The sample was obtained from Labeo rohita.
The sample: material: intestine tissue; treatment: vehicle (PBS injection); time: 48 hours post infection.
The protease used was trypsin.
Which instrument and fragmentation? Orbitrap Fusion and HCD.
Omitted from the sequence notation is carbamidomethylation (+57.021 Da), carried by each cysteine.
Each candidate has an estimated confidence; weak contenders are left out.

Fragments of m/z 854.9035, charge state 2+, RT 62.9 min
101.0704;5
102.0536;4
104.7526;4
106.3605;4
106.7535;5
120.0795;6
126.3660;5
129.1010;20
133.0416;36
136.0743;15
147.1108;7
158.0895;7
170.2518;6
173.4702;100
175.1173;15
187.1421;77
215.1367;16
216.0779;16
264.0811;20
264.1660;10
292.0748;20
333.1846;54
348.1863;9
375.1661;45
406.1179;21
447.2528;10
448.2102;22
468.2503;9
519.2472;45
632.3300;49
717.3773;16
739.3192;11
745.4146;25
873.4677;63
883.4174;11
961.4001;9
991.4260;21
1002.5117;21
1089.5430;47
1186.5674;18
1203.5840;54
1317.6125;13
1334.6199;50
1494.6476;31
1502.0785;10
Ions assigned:
175.1173: y1
333.1846: y3
448.2102: y4
519.2472: y5
632.3300: y6
745.4146: y7
873.4677: y8
1002.5117: y9
1089.5430: y10
1203.5840: y11
1334.6199: y12
1494.6476: y13
215.1367: b2
375.1661: b3
158.0895: y1-NH3
1186.5674: y11-NH3
739.3192: y13-NH3++
187.1421: a2
264.0811: int(CM-CO)
292.0748: int(CM)
406.1179: int(CMN)
101.0704: immonium Q
102.0536: immonium E
133.0416: immonium C(cam)
Peptide matches:
1. TICMNSEQILADGTR, uncertain
2. TLCMNSEQILADGTR, uncertain
Leucine and isoleucine cannot be told apart here.
Observed mass: 1707.792 Da